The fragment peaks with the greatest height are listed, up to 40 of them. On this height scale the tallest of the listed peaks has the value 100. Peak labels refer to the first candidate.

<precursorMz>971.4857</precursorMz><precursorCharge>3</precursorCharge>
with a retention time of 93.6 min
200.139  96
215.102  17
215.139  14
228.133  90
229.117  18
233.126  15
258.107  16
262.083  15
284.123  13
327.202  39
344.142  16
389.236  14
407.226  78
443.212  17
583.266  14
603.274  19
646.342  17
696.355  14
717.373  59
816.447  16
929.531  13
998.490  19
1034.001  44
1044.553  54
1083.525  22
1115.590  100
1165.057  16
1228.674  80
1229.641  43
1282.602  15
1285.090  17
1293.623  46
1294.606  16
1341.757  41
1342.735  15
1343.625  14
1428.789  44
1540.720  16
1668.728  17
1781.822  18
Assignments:
- 407.226: y3
- 1668.728: y14
- 1781.822: y15
- 998.490: y17(2+)
- 1034.001: y18(2+)
- 1083.525: y19(2+)
- 1165.057: y20(2+)
- 1293.623: y22(2+)
- 228.133: b2
- 327.202: b3
- 1285.090: y22-NH3(2+)
- 200.139: a2
- 215.102: internal-DV
- 215.139: internal-TL
- 258.107: internal-QE
- 284.123: internal-GEP
Rank 1: NLVQEYVATLIEC[+57.0215]LSTRDDVGEPYK
Certainty: probable, 90%
Modifications: carbamidomethylation on C13 | Molecular formula: C127H202N32O44S | Bond coverage: 9 of 24 | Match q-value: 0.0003 | Precursor neutral mass: 2911.435 Da

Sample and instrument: Sample source (organism): Phaeodactylum tricornutum. Enzyme: trypsin. Which instrument? Q Exactive Plus.